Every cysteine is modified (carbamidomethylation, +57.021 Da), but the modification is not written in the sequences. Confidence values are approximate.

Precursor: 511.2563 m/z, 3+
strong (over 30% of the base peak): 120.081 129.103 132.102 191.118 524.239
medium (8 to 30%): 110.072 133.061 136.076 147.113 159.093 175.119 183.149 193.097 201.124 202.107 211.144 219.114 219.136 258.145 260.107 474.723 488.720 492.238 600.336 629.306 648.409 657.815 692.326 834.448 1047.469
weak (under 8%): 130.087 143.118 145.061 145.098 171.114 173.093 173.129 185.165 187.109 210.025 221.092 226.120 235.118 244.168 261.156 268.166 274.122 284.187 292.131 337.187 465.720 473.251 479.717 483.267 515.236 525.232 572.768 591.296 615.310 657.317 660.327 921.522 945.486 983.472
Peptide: FAGYMQPHPLENK
Probability: 90%
Lower-ranked matches: none
Modifications: none
Monoisotopic mass: 1530.7289 Da
Explained intensity: 41%
Protein: RNA polymerase II core subunit (Esi_0552_0011, D7G4D0)
Position in protein: 105-117
Observed mass: 1530.747 Da
Fragment assignments: 120.08 (imm(F)); 129.10 (y1-H2O); 191.12 (a2); 136.08 (imm(Y)); 834.45 (y7); 600.34 (y5); 110.07 (imm(H)); 147.11 (y1); 219.11 (b2); 130.09 (y1-NH3); 261.16 (y2); 292.13 (int(AGY)); 657.32 (y11^2); 945.49 (y8-NH3); 515.24 (b9^2)

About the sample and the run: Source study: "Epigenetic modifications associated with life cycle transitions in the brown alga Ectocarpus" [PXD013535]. The origin of the sample is Ectocarpus siliculosus. Recorded for this sample: strain: Ec32; material: histones from isolated nuclei; extract: acid-extracted histones, SDS-PAGE gel band, protease digest. For digestion, trypsin was used. Fragmentation was carried out by HCD, with Q Exactive HF-X as the instrument.